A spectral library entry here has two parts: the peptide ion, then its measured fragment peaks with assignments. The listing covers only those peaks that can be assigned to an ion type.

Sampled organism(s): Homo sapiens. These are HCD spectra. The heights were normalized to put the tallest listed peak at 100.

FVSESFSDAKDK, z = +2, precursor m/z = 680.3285
120.081	54	imm. F
129.102	5	y1-H2O
130.086	1	y1-NH3
147.114	2	y1
187.108	7	internal VS
189.088	5	internal SE-CO
217.082	10	internal SE
219.150	100	a2
235.108	1	internal SF
247.145	33	b2
262.142	8	y2
286.104	3	internal SES-H2O
304.115	5	internal SES
316.168	3	b3-H2O
334.176	8	b3
390.235	6	y3
440.213	1	y8-H2O++
445.208	4	b4-H2O
449.221	2	y8++
461.273	14	y4
463.218	1	b4
504.740	3	y9-H2O++
513.748	1	y9++
548.254	6	y10-H2O++
557.261	15	y10++
576.300	5	y5
606.792	7	y11++
663.337	17	y6
671.323	5	prec-H2O++
810.402	18	y7
879.414	2	y8-H2O
897.433	34	y8
1008.475	2	y9-H2O
1026.475	11	y9
1095.497	7	y10-H2O
1096.486	3	y10-NH3
1113.509	98	y10
1212.573	3	y11
Posterior probability: 99%